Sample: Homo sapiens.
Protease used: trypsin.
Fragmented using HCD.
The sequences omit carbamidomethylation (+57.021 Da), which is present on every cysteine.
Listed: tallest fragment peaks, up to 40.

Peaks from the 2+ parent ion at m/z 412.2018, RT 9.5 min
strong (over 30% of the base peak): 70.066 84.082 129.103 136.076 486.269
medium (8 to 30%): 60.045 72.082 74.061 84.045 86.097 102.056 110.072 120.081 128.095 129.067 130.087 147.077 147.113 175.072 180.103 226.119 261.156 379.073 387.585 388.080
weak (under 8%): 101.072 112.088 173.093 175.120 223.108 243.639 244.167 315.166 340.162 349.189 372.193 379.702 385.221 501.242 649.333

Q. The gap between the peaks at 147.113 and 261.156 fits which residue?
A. That is a gap of 114.043, so it matches asparagine (N) (residue mass 114.043).

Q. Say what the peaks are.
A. 147.11 (y1) | 261.16 (y2) | 486.27 (y4) | 243.64 (y4++) | 649.33 (y5) | 175.07 (b2) | 129.10 (y1-H2O) | 130.09 (y1-NH3) | 372.19 (y3-NH3) | 60.05 (a1) | 147.08 (a2) | 226.12 (PQ internal) | 340.16 (PQN internal) | 70.07 (imm P) | 84.05 (imm Q-NH3) | 84.08 (imm K-NH3) | 101.07 (imm Q) | 136.08 (imm Y)

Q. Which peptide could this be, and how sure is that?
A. SSYPQNK, 95%

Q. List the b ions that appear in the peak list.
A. b2.

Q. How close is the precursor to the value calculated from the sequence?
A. m/z calculated: 412.2009. Resulting error: +2.3 ppm.